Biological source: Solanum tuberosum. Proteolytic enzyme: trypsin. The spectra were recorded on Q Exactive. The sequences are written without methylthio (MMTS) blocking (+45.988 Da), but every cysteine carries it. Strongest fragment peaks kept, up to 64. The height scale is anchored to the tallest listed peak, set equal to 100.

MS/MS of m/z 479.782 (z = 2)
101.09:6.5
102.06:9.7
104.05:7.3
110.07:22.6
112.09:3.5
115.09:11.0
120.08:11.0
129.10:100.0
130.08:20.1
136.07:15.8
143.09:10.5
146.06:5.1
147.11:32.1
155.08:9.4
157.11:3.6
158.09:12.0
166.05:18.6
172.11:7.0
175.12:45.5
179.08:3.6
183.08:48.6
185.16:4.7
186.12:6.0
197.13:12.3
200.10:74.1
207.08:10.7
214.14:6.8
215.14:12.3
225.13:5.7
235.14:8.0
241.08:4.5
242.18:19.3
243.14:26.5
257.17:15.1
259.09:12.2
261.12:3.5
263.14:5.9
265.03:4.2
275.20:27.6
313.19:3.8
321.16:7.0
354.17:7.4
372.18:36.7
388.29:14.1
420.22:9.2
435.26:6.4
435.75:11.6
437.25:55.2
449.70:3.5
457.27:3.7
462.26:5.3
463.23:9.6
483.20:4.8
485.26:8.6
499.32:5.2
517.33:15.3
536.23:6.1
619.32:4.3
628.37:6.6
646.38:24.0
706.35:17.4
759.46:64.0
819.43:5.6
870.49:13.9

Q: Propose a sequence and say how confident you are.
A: AQLEELKK
Reliability: confident

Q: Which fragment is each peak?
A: 147.11 is y1 +K, 275.20 is y2 +K, 388.29 is y3 +L, 517.33 is y4 +E, 646.38 is y5 +E, 759.46 is y6 +L, 200.10 is b2 +AQ, 313.19 is b3 +L, 129.10 is y1-H2O, 499.32 is y4-H2O, 628.37 is y5-H2O, 870.49 is y7-NH3, 435.26 is y7-H2O++, 435.75 is y7-NH3++, 183.08 is b2-NH3, 172.11 is a2, 354.17 is LEE-H2O internal, 372.18 is LEE internal, 485.26 is LEEL internal, 102.06 is Imm-E

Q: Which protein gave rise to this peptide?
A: ATP synthase 24 kDa subunit, mitochondrial (KY290_023757, A0ABQ7V820), residues 203 to 210; it is shared, with other genes numbering 1.

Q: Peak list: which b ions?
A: b2 and b3.

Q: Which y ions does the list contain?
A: y1, y2, y3, y4, y5 and y6.